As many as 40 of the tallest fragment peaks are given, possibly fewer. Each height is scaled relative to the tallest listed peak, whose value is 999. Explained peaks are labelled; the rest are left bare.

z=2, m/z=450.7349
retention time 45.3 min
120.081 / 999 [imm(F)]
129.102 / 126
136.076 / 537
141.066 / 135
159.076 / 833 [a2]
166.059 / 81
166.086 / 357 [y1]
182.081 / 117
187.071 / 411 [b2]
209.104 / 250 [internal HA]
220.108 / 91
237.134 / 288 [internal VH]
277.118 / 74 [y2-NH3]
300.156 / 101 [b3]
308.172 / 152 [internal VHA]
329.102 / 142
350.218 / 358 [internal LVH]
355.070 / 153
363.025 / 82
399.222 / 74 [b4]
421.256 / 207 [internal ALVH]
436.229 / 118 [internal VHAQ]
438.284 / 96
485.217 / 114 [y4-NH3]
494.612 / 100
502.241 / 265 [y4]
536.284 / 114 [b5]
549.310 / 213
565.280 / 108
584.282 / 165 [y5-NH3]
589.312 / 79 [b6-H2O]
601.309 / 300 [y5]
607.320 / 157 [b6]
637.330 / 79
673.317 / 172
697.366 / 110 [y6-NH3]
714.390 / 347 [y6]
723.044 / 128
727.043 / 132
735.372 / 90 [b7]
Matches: {"DALVHAQF": "99%"}
PTMs: none; Intensity explained: 71%; Bonds covered: 6 of 7; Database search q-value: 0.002; Protein match: Alsin (ALS2, Q96Q42); Protein positions: 941-948; Neutral mass: 899.455 Da; Residues the ladder does not order: D1-A2

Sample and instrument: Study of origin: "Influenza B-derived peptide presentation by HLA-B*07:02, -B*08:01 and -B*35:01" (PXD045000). The sample is from Homo sapiens. Sample details: strain: C1R.B*35:01; material: B-lymphoblastoid cells; genotype: transfected with HLA-B*35:01; treatment: uninfected; extract: HLA class I peptides immunopurified with W6/32 antibody; fraction: pool 7. Sample preparation did not include digestion with a protease. The mass spectrometer was Q Exactive.